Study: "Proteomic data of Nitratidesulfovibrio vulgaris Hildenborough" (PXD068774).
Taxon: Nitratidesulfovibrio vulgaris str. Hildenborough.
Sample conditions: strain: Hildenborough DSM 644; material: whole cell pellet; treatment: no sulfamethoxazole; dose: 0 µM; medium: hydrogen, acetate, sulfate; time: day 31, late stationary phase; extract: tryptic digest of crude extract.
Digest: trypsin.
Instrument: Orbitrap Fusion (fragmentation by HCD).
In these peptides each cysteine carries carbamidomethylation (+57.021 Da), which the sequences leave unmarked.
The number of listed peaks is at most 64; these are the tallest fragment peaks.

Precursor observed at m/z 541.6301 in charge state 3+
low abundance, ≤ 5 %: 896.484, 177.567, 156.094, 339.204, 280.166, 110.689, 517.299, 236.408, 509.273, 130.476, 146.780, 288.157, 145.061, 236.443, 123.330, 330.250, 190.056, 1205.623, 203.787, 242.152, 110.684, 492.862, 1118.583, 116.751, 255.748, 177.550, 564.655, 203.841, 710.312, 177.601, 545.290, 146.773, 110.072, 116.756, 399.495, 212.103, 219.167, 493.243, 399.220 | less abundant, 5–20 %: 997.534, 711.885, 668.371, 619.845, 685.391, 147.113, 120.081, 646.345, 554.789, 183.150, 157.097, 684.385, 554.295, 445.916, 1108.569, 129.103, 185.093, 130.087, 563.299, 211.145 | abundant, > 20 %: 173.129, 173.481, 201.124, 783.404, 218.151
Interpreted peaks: a2 = 173.129; b2 = 201.124; y7 = 783.404; y2 = 218.151; y9 = 997.534; y13++ = 711.885; y12++ = 668.371; y11++ = 619.845; y1 = 147.113; y6 = 646.345; y10-NH3++ = 554.789; internal PL-CO = 183.150; internal SP-CO = 157.097; y10-H2O++ = 554.295; y12+++ = 445.916; y10-NH3 = 1108.569; y1-H2O = 129.103; internal SP = 185.093; y1-NH3 = 130.087; y10++ = 563.299; internal PL = 211.145; y8 = 896.484; internal PLQ = 339.204; y5 = 517.299; b3 = 288.157; internal LQ = 242.152; b10-NH3++ = 545.290; immonium H = 110.072
Shortlist:
1. SLSPLQTIHEGLEAK | 99%
Elemental formula: C71H119N19O24
Calculated mass: 1621.8675 Da
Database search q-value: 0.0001